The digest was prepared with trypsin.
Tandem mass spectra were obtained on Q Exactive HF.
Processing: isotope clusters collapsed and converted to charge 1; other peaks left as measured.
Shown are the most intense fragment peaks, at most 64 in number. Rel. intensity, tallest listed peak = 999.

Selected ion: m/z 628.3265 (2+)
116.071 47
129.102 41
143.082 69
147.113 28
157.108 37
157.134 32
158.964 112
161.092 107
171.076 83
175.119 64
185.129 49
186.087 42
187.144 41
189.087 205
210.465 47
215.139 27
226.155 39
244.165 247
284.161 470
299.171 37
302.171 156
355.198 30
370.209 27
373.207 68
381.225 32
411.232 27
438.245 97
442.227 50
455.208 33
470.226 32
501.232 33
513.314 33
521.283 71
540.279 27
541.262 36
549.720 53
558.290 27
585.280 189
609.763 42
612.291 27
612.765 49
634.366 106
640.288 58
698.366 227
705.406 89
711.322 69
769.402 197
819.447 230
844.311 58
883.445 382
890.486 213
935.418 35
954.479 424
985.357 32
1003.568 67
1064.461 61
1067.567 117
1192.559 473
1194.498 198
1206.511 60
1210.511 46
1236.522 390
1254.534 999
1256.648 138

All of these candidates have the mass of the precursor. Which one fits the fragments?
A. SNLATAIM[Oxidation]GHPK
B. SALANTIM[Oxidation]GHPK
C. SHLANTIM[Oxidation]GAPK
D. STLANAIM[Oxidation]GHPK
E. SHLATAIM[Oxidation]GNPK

Candidate D. Ion matches (b and y): 8 for A, 7 for B, 2 for C, 15 for D and 2 for E.

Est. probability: 0.99
Peak labels: y1-H2O = 129.102, y1 = 147.113, int(LA-CO) = 157.134, a2 = 161.092, b2-H2O = 171.076, int(LA) = 185.129, int(AN) = 186.087, int(TL-CO) = 187.144, b2 = 189.087, int(TL) = 215.139, y2-H2O = 226.155, y2 = 244.165, b3-H2O = 284.161, int(LAN) = 299.171, b3 = 302.171, b4-H2O = 355.198, int(LANA) = 370.209, b4 = 373.207, y3 = 381.225, y4 = 438.245, y8^2 = 442.227, int(IM[Oxidation]GH) = 455.208, b5-NH3 = 470.226, y5-CH4SO = 521.283, b6-H2O = 540.279, b6-NH3 = 541.262, b6 = 558.290, y5 = 585.280, y6-CH4SO = 634.366, y6 = 698.366, y7-CH4SO = 705.406, y7 = 769.402, y8-CH4SO = 819.447, y8 = 883.445, y9-CH4SO = 890.486, y9 = 954.479, y10-CH4SO = 1003.568, y10 = 1067.567